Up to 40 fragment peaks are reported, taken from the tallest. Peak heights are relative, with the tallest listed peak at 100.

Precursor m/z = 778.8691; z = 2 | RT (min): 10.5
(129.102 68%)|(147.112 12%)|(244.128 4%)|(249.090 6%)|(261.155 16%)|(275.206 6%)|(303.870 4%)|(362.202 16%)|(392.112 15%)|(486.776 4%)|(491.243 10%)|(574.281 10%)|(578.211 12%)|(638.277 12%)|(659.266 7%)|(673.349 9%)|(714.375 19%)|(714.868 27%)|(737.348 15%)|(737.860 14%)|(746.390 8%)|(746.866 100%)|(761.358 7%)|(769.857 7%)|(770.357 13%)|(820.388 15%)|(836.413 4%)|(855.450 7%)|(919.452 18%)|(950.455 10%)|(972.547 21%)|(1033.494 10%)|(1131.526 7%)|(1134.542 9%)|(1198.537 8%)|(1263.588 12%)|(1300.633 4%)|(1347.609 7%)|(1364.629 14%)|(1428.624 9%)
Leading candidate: KTETM(+15.99)NVVM(+15.99)ETNK
Match confidence: 99%
PTMs: oxidation on M5 and oxidation on M9; Monoisotopic mass: 1555.7222 Da; Bonds covered: 10 of 12; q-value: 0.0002; Protein match: Nucleoprotein TPR (TPR, P12270); Neutral mass: 1555.724 Da; Order not fixed by the main ion series: T2-E3, T4-M5
Fragment matches: 129.10 (y1-H2O); 147.11 (y1); 244.13 (y2-NH3); 261.16 (y2); 362.20 (y3); 491.24 (y4); 574.28 (y5-CH4SO); 638.28 (y5); 673.35 (y6-CH4SO); 737.35 (y6); 746.87 (prec-CH4SO++); 769.86 (prec-H2O++); 770.36 (prec-NH3++); 820.39 (b7); 836.41 (y7); 855.45 (b8-CH4SO); 919.45 (b8); 950.46 (y8); 1033.49 (y9-CH4SO); 1131.53 (b10-CH4SO); 1134.54 (y10-CH4SO); 1198.54 (y10); 1263.59 (y11-CH4SO); 1364.63 (y12-CH4SO); 1428.62 (y12)

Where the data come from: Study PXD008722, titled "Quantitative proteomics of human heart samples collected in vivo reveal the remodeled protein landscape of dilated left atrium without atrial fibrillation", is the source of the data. Sample: Homo sapiens. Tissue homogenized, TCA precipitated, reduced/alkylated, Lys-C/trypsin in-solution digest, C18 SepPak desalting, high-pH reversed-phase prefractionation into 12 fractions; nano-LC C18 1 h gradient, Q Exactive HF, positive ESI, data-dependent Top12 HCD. Recorded for this sample: material: right atrium biopsy; clinical group: mitral valve regurgitation; fraction: 12. Protein digestion was performed with trypsin. How were the ions fragmented? By HCD.